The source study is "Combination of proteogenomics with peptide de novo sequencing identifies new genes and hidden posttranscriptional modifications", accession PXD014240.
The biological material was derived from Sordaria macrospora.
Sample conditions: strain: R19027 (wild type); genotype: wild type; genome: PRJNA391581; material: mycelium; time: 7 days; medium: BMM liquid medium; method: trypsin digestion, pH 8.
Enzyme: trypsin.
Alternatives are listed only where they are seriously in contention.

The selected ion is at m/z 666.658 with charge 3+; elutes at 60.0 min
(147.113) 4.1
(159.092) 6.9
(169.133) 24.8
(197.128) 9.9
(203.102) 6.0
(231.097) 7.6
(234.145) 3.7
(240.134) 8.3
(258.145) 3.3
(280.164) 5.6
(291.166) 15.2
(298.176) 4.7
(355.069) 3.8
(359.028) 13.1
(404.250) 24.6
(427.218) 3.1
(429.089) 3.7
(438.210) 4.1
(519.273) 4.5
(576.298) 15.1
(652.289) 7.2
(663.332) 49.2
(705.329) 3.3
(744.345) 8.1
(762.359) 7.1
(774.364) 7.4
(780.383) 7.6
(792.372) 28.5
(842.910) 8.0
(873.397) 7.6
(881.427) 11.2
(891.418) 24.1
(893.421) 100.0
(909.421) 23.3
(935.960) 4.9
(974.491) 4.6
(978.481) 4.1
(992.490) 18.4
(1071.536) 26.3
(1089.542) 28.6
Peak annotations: 147.113 [y1 +K], 234.145 [y2 +S], 291.166 [y3 +G], 404.250 [y4 +I], 519.273 [y5 +D], 576.298 [y6 +G], 663.332 [y7 +S], 792.372 [y8 +E], 893.421 [y9 +T], 992.490 [y10 +V], 1089.542 [y11 +P], 258.145 [b2 +EK], 705.329 [b6], 762.359 [b7 +G], 909.421 [b8 +F], 774.364 [y8-H2O], 438.210 [y9-H2O++], 1071.536 [y11-H2O], 240.134 [b2-H2O], 744.345 [b7-H2O], 891.418 [b8-H2O], 881.427 [a8], 169.133 [int(PV-CO)], 197.128 [int(PV)], 203.102 [int(TE-CO)], 231.097 [int(TE)], 280.164 [int(PVT-H2O)], 298.176 [int(PVT)], 427.218 [int(PVTE)], 159.092 [immonium W]
Candidate: EKWGFGGFPVTESGDIGSK, almost certain, 99%
Modified residues: none | Formula: C91H132N22O29 | Monoisotopic mass: 1996.9531 Da | Share of listed intensity explained: 88% | Backbone bonds with an ion: 14 of 18 | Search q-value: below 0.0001 | Protein: Inosine-5'-monophosphate dehydrogenase (SMACR_02848, A0A8S8ZTT4) | Taxon: Sordaria macrospora | Order not shown by the fragments: E1-K2, W3-G6